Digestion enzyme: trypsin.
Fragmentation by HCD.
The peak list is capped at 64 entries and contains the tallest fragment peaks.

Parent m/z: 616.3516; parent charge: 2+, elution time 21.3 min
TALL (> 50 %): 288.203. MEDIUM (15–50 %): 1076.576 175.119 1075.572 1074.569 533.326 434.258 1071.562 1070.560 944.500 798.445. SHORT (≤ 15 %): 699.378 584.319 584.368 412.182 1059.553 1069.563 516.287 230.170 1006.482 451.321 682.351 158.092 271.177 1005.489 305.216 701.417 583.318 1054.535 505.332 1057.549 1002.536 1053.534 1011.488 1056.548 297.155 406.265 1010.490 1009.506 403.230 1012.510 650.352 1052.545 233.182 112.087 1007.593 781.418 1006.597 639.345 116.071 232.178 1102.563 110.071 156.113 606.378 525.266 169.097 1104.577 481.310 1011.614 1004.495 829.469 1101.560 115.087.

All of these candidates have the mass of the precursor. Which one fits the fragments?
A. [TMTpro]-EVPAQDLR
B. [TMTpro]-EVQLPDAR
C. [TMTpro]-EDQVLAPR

Answer: A

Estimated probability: 99%
Marked peaks: Imm-R-17 112.087; y1-17 158.092; int(PA) 169.097; y1 175.119; y2-17 271.177; y2 288.203; int(PAQ) 297.155; whole tag 305.216; y3 403.230; a1 406.265; int(PAQD) 412.182; b1 434.258; a2 505.332; int(PAQDL) 525.266; b2 533.326; y5-18 584.319; y6-17 682.351; y6 699.378; b4 701.417; y7-17 781.418; y7 798.445; b5 829.469; b6 944.500